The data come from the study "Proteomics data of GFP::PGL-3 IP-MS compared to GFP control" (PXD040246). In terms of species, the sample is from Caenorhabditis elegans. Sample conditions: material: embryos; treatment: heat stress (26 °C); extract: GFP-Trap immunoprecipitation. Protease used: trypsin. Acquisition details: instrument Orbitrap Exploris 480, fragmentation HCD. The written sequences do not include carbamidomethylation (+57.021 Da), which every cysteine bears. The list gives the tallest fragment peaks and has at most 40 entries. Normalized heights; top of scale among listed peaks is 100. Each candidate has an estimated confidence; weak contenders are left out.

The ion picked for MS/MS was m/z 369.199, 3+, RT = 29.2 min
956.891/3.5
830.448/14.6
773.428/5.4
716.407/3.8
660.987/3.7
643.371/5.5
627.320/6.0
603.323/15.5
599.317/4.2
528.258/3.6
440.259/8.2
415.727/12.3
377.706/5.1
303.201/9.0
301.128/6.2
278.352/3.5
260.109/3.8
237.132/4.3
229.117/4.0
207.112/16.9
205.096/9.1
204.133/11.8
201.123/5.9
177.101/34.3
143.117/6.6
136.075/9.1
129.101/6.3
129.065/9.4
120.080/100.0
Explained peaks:
204.133  y2 +GK
303.201  y3 +V
440.259  y4 +H
603.323  y5 +Y
716.407  y6 +I
773.428  y7 +G
830.448  y8 +G
415.727  y8²⁺
129.065  b2 +AG
129.101  y1-H2O
177.101  internal GF-CO
205.096  internal GF
237.132  internal HV
301.128  internal YH
120.080  immonium F
136.075  immonium Y
Sequences that fit:
#1 AGFGGIYHVGK 99%
Mods: none
Theoretical neutral mass: 1104.5716 Da
Explained intensity: 78%
Cleavages seen: 8 of 10
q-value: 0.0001
Source protein: Leucine aminopeptidase 1 (lap-1, P34629)
Protein positions: 215-225
Taxon: Caenorhabditis elegans
Measured neutral mass: 1104.575 Da